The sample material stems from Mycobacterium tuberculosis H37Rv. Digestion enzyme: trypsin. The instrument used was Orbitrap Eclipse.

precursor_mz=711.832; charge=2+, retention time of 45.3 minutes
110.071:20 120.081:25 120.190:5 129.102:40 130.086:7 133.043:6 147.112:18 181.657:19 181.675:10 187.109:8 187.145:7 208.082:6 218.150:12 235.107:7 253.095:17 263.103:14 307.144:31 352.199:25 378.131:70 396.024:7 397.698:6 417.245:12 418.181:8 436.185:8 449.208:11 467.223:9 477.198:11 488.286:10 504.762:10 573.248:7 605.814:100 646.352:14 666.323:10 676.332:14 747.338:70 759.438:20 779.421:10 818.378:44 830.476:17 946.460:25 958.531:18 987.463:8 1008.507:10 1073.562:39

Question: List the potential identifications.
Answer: {"FDDVKAPVDEC[Carbamidomethyl]K": "very strong"}

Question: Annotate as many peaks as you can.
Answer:
120.081: imm F
129.102: y1-H2O
130.086: y1-NH3
133.043: imm C(cam)
147.112: y1
235.107: a2
263.103: b2
307.144: y2
378.131: b3
418.181: y3-H2O
436.185: y3
477.198: b4
676.332: b6
747.338: y6
818.378: y7
946.460: y8
987.463: b9

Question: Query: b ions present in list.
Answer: b2, b3, b4, b6 and b9.

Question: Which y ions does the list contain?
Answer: y1, y2, y3, y6, y7 and y8.

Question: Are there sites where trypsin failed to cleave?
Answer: Missed after K5; count 1.